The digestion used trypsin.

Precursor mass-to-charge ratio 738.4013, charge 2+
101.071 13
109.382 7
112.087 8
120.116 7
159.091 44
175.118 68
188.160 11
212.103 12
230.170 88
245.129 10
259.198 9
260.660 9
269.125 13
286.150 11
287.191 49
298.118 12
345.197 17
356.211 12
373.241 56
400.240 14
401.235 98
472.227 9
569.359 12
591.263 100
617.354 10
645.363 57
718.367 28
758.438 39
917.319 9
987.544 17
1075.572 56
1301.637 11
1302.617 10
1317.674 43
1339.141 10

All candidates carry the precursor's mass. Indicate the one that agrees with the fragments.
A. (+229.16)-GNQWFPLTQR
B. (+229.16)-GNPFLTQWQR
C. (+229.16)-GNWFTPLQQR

Selected: B, (+229.16)-GNPFLTQWQR. b and y ions matched: 4 for A, 8 for B and 4 for C.

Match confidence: 99%
Marked peaks: 401.24 = b2 | 230.17 = cleaved tag | 175.12 = y1 | 645.36 = b4 | 1075.57 = y8 | 373.24 = a2 | 287.19 = b1 | 159.09 = W immonium | 758.44 = b5 | 718.37 = y5 | 987.54 = b7 | 101.07 = Q immonium | 212.10 = int. NP | 286.15 = y2-NH3 | 245.13 = int. PF | 472.23 = y3-NH3 | 259.20 = a1 | 112.09 = R-NH3 immonium